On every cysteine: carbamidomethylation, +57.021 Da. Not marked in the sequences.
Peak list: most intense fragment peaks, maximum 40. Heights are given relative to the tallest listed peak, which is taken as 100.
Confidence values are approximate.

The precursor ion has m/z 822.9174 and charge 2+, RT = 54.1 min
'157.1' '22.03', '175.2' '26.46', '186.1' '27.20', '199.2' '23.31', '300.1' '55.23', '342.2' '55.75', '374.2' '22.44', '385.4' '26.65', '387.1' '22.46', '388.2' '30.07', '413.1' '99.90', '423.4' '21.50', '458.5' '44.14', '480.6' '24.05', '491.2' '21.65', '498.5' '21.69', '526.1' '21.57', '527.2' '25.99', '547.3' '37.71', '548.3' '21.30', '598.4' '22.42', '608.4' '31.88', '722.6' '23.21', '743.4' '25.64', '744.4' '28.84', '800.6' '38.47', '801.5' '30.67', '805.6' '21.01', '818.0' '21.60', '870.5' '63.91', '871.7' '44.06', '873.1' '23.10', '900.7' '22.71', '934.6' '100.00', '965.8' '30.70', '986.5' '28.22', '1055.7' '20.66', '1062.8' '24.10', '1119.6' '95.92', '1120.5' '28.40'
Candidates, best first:
1) ILDAIGQPEM[+15.9949]VDTAR (probable, 90%)
Modified residues: oxidation on M10
Theoretical neutral mass: 1643.8189 Da
Precursor error: +0.8 ppm
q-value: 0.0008
From protein: PrkA family serine protein kinase (BK022_07615, A0A1S1P685)
Location: 48-62
Precursor neutral mass: 1643.820 Da
Interpreted peaks: 175.2 -> y1; 934.6 -> y8; 1062.8 -> y9; 1119.6 -> y10; 342.2 -> b3; 413.1 -> b4; 157.1 -> y1-18; 199.2 -> a2; 385.4 -> a4; 498.5 -> a5; 1120.5 -> y10 iso1

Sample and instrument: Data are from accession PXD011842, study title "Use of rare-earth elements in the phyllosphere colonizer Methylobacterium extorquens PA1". Taxonomy: Methylorubrum extorquens PA1. The sample: strain: PA1; material: bacterial cells; setting: in planta (Arabidopsis thaliana phyllosphere). The protein sample was treated with trypsin for digestion. Instrument and fragmentation method: Orbitrap Fusion, HCD. Low-resolution MS/MS; allow 0.5 m/z on fragment masses.